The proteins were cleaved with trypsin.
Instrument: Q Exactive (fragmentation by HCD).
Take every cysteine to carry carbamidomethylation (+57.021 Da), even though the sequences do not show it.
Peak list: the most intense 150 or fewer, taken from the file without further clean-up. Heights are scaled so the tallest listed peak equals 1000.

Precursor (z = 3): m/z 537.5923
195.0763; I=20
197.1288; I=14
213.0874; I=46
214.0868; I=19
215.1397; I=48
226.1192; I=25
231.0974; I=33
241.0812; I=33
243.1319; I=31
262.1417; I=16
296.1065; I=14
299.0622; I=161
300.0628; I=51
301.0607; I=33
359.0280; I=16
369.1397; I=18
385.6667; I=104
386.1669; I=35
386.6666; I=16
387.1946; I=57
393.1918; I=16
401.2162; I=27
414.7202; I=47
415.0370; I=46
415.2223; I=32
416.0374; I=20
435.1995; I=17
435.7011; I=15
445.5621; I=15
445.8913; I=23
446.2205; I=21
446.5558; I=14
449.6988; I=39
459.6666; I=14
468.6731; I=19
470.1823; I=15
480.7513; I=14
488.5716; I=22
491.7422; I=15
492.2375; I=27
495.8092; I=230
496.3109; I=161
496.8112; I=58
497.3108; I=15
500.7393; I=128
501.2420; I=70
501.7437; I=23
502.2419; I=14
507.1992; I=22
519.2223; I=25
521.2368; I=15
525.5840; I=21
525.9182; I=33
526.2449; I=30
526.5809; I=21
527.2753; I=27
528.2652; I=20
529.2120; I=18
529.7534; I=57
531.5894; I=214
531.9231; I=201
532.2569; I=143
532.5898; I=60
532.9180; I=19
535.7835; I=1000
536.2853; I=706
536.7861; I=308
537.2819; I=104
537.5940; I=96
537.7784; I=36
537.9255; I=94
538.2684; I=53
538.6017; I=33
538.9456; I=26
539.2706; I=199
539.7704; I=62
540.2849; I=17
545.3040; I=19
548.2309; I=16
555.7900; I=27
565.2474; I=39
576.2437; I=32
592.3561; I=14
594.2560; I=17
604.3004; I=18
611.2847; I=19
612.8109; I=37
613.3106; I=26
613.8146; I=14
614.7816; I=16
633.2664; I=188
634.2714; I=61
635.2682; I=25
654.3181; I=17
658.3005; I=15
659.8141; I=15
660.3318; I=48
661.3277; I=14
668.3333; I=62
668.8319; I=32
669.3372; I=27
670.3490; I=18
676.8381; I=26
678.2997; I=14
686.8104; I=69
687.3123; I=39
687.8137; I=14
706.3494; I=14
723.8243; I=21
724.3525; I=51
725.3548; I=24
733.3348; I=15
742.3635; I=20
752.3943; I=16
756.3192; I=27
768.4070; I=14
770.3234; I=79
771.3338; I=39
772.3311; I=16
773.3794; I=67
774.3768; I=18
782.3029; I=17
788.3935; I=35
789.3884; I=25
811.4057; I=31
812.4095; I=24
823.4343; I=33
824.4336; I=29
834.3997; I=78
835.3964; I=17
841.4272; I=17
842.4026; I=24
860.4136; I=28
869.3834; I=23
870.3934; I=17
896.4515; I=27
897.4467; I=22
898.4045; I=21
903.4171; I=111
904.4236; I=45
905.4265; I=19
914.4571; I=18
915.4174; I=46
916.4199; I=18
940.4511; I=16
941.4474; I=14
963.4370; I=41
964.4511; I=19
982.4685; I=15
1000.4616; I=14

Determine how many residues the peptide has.
Number of residues: 14.

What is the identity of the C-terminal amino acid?
K, lysine.

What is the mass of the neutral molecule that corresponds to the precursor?
From (m/z − 1.00728) × 3 we get 1609.755 Da.

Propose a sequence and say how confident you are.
{"EEQNKLVHGGPCDK": 0.99}

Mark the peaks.
y2 +DK at 262.1417; y4 +PC at 519.2223; y5 +G at 576.2437; y6 +G at 633.2664; y7 +H at 770.3234; y7++ at 385.6667; y8 +V at 869.3834; y8++ at 435.1995; y9 +L at 982.4685; y9++ at 491.7422; y10++ +K at 555.7900; y11++ +N at 612.8109; y12++ +Q at 676.8381; b6 at 742.3635; y11-NH3++ at 604.3004; y12-NH3++ at 668.3333; b2-H2O at 241.0812; b3-H2O at 369.1397; b5-H2O at 611.2847; b6-H2O at 724.3525; b7-H2O at 823.4343; b8-H2O++ at 480.7513; b13-H2O++ at 723.8243; a2 at 231.0974; prec-H2O+++ at 531.5894; prec+++ at 537.5940; y7++ iso1 at 386.1669; y7++ iso2 at 386.6666; y8++ iso1 at 435.7011; prec-H2O+++ iso1 at 531.9231; prec-H2O+++ iso2 at 532.2569; prec-H2O+++ iso3 at 532.5898; prec+++ iso1 at 537.9255; y11++ iso1 at 613.3106; y11++ iso2 at 613.8146; y6 iso1 at 634.2714; y12-NH3++ iso1 at 668.8319; y12-NH3++ iso2 at 669.3372; b6-H2O iso1 at 725.3548; y7 iso1 at 771.3338; y7 iso2 at 772.3311; b7-H2O iso1 at 824.4336; y8 iso1 at 870.3934

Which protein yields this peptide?
Kallikrein-6 (KLK6, Q92876), residues 17 to 30.

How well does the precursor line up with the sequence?
Expected m/z 537.5912; deviation +2.0 ppm.

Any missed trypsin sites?
1 in total, after K5.